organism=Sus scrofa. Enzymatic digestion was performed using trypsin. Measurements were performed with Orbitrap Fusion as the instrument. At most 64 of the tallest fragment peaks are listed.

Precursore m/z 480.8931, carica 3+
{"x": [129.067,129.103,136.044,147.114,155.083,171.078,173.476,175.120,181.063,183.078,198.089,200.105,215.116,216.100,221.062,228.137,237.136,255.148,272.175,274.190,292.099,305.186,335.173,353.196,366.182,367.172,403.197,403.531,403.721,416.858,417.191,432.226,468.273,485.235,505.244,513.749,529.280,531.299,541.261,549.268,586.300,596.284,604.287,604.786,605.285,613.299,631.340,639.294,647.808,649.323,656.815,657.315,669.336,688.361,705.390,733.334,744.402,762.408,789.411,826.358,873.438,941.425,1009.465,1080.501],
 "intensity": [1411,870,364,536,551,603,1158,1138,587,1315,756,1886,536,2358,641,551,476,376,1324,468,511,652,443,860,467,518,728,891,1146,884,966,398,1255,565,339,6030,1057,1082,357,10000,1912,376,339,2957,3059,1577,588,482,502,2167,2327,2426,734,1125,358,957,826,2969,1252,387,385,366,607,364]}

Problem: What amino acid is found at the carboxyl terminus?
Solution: R (arginine).

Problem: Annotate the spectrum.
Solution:
b2 129.067
y1 175.120
b3-H2O 198.089
internal QA 200.105
b3 216.100
internal GM[Dioxidation] 221.062
y2-NH3 255.148
y2 272.175
internal AGM[Dioxidation] 292.099
y6^2+ 353.196
y7^2+ 403.721
y4-NH3 468.273
y8^2+ 485.235
y9^2+ 513.749
y10^2+ 549.268
y11-H2O^2+ 604.287
y11-NH3^2+ 604.786
y11-NH3^2+ M+1 605.285
y11^2+ 613.299
y5-NH3 631.340
y12-H2O^2+ 647.808
y12^2+ 656.815
y12^2+ M+1 657.315
y6-NH3 688.361
y6 705.390
y7-NH3 789.411
y9-NH3 1009.465
y10-NH3 1080.501

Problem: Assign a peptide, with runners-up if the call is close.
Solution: GASQAGM[Dioxidation]TGYGRPR (confidence 90%)